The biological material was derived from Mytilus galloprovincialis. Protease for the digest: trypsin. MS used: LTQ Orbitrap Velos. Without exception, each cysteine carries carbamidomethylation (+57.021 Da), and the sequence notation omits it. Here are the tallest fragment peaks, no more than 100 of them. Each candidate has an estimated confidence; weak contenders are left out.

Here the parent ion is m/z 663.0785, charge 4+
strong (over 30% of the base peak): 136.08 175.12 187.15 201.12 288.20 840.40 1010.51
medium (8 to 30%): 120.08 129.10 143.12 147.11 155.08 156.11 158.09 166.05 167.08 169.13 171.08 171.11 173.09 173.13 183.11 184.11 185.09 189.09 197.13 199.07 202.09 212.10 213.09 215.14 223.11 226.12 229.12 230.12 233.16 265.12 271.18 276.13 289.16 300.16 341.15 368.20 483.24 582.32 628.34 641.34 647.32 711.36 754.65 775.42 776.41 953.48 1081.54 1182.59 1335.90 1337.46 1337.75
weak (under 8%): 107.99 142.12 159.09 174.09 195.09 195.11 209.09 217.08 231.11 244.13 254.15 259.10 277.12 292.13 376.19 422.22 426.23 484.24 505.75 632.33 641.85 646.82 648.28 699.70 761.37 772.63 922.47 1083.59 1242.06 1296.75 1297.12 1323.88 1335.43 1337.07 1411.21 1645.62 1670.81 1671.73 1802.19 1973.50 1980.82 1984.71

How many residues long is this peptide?
24 residues.

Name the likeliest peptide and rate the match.
ITSTDKDTLNSYQTAGLEEVGHNR (almost certain, 99%)

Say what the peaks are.
175.12: y1, 187.15: a2, 136.08: imm. Y, 1010.51: y9, 840.40: y7, 483.24: y4, 215.14: b2, 197.13: b2-H2O, 711.36: y6, 582.32: y5, 300.16: internal GLE, 1081.54: y10, 158.09: y1-NH3, 1182.59: y11, 212.10: internal TAG-H2O, 647.32: y12-NH3^2, 230.12: internal TAG, 289.16: y2, 953.48: y8, 761.37: b7, 646.82: y12-H2O^2, 505.75: y9^2

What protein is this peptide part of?
UDP-N-acetylglucosamine diphosphorylase (MGAL_10B049153, A0A8B6DNN5), residues 78 to 101 (not unique: other genes encoding it, 1).

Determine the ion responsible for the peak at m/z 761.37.
Identity of m/z 761.37: b7 - the first 7 residues (ITSTDKD), charge 1+.

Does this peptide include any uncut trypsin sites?
1 (after K6).

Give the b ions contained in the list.
b2 and b7.